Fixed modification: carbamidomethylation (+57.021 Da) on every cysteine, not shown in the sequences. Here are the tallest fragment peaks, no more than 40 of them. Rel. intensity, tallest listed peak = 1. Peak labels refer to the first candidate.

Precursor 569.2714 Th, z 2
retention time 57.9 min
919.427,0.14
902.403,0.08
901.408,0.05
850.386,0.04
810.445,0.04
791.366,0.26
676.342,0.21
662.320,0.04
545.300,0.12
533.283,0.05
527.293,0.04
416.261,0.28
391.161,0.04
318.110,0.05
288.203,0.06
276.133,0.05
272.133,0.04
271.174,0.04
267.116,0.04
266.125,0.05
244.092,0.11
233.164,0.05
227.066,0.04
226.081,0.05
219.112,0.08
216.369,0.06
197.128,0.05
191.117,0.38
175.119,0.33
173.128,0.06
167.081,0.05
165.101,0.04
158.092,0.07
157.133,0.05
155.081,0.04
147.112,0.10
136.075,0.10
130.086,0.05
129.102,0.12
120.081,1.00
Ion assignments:
120.081,imm F
158.092,y1-17
175.119,y1
191.117,a2
219.112,b2
244.092,internal-QD
271.174,y2-17
276.133,internal-FQ
288.203,y2
318.110,internal-MEG
391.161,internal-FQD
416.261,y4
527.293,y5-18
545.300,y5
676.342,y6
791.366,y7
901.408,y8-18
902.403,y8-17
919.427,y8
Top candidate: AFQDMEGALR
Assignment confidence: 99%
Other possibilities: n/a
Modifications: none; Calculated mass: 1136.5284 Da; Error: -0.2 ppm; Intensity explained: 74%; Bonds covered: 7 of 9; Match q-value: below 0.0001; Protein: Chromosome partition protein (mukB, B4ET39); Residues: 231-240; Precursor neutral mass: 1136.528 Da; Order not shown by the fragments: A1-F2, G7-A8

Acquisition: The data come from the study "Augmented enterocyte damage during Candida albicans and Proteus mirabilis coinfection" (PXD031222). Species listed for the study: Candida albicans and Proteus mirabilis HI4320. The protease here was trypsin. The mass spectrometer used for acquisition was Q Exactive HF.